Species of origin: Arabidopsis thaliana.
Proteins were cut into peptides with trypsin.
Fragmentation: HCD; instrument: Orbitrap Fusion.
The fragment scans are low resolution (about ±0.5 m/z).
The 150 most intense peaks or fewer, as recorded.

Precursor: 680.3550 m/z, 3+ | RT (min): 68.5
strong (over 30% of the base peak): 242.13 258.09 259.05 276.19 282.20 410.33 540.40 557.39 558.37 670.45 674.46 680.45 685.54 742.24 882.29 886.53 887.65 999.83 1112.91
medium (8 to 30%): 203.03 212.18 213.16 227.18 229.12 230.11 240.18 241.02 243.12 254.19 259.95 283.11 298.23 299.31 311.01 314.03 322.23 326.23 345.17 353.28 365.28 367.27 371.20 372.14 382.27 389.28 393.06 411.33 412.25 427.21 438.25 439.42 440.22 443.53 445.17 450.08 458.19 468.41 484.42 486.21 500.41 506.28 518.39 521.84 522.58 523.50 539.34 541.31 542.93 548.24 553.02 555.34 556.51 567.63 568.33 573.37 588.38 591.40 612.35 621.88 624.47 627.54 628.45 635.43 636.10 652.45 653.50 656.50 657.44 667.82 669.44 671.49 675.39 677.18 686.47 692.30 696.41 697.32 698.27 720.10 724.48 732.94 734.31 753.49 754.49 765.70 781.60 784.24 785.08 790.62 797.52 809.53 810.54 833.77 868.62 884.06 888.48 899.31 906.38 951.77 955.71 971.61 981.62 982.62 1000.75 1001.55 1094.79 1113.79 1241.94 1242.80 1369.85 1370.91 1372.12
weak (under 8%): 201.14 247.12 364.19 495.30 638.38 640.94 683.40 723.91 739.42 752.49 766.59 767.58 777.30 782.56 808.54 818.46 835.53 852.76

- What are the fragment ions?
  276.19 = y2 +QE; 389.28 = y3 +L; 557.39 = y5 +PA; 670.45 = y6 +L; 573.37 = b5; 674.46 = b6 +T; 886.53 = b8 +PD; 500.41 = b9++ +L; 1369.85 = b12 +LEQ; 685.54 = b12++; 742.24 = b13++ +L; 790.62 = b14++ +P; 882.29 = b16++ +AL; 539.34 = y5-H2O; 540.40 = y5-NH3; 652.45 = y6-H2O; 555.34 = b5-H2O; 753.49 = b7-H2O; 754.49 = b7-NH3; 981.62 = b9-H2O; 541.31 = y5-NH3 13C; 558.37 = y5 13C; 675.39 = b6 13C; 887.65 = b8 13C; 982.62 = b9-H2O 13C; 1370.91 = b12 13C

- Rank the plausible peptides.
  TKDLDTPDLLEQLPALQE (prob. 99%)

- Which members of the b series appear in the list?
  b5, b6, b8, b9, b12, b13, b14 and b16.

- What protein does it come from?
  Putative clathrin assembly protein At5g35200 (At5g35200, Q9LHS0), residues 173 to 190; it is shared, with other genes numbering 2.

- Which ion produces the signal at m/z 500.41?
  At m/z 500.41 the ion is b9++, which denotes the first 9 residues (TKDLDTPDL), charge 2+.

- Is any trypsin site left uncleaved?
  1, located after K2.